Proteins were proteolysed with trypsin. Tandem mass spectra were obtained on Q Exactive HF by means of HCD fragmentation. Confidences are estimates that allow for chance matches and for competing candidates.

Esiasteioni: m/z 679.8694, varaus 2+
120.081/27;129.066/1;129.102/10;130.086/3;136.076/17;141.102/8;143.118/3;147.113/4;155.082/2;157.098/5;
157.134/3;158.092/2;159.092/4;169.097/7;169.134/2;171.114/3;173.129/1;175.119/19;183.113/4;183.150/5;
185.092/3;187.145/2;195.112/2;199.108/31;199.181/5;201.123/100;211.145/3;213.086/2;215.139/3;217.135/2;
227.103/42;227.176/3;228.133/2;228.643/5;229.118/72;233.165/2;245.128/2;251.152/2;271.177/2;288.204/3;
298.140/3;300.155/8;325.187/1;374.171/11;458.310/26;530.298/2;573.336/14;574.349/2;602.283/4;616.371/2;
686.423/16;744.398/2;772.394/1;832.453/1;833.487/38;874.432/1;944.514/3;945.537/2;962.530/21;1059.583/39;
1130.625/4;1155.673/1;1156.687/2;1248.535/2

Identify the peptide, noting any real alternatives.
DLAPEFLDGLIR (firm)

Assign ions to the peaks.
{"120.081": "immonium F", "141.102": "AP-CO internal", "143.118": "GL-CO internal", "158.092": "y1-NH3", "169.097": "AP internal", "171.114": "GL internal", "175.119": "y1", "199.108": "PE-CO internal", "199.181": "LI-CO internal", "201.123": "a2", "227.103": "PE internal", "227.176": "LI internal", "229.118": "b2", "271.177": "y2-NH3", "288.204": "y2", "298.140": "APE internal", "300.155": "b3", "374.171": "PEF internal", "458.310": "y4", "530.298": "y9 2+", "573.336": "y5", "602.283": "PEFLD internal", "686.423": "y6", "833.487": "y7", "944.514": "y8-H2O", "962.530": "y8", "1059.583": "y9", "1130.625": "y10"}

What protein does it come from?
11-beta-hydroxysteroid dehydrogenase 1 (HSD11B1B, E1BZ22), residues 271 to 282.

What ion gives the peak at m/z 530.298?
That peak, m/z 530.298, is y9 2+: the last 9 residues (PEFLDGLIR), charge 2+.